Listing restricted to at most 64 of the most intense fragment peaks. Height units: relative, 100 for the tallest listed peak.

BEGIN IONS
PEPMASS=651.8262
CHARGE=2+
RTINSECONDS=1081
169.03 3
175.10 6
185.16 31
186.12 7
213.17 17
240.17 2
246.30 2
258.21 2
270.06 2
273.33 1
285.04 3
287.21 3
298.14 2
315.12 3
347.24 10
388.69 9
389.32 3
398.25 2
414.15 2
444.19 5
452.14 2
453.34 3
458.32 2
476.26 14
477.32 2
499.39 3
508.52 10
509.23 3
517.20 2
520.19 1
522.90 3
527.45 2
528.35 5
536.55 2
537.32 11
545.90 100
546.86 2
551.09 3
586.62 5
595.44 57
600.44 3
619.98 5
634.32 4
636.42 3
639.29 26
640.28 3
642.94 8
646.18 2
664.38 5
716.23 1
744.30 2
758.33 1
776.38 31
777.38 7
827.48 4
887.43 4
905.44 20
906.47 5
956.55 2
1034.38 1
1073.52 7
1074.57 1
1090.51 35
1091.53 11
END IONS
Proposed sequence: IVGQEHYETAR 99%
Elemental formula: C56H87N17O19; Precursor mass error: +1.1 ppm; Matched intensity: 82%; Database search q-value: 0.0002; Protein: ATP synthase subunit beta (atpD, A0A147J474); Location: 375-385; Residues the ladder does not order: G3-Q4, T9-A10
Peak assignments: 545.90 (y9²⁺), 595.44 (y10²⁺), 1090.51 (y9), 185.16 (a2), 776.38 (y6), 639.29 (y5), 905.44 (y7), 213.17 (b2), 476.26 (y4), 1091.53 (y9+i), 347.24 (y3), 508.52 (y8-H2O²⁺), 388.69 (y6²⁺), 642.94 (prec-H2O²⁺), 777.38 (y6+i), 1073.52 (y9-NH3), 175.10 (y1), 906.47 (y7+i), 664.38 (b6), 827.48 (b7), 887.43 (y7-H2O), 509.23 (b5-H2O), 640.28 (y5+i), 453.34 (y7²⁺), 499.39 (a5), 636.42 (a6), 956.55 (b8), 477.32 (y4+i), 1074.57 (y9-NH3+i)

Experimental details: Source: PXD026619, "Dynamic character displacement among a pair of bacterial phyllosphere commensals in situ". Organisms in this study: Rhizobium sp. Leaf68 and Sphingomonas sp. Leaf257. The protein sample was treated with trypsin for digestion. Spectra were acquired by HCD fragmentation; the instrument was Orbitrap Fusion. Fragments were measured at unit resolution, so match them within 0.5 m/z.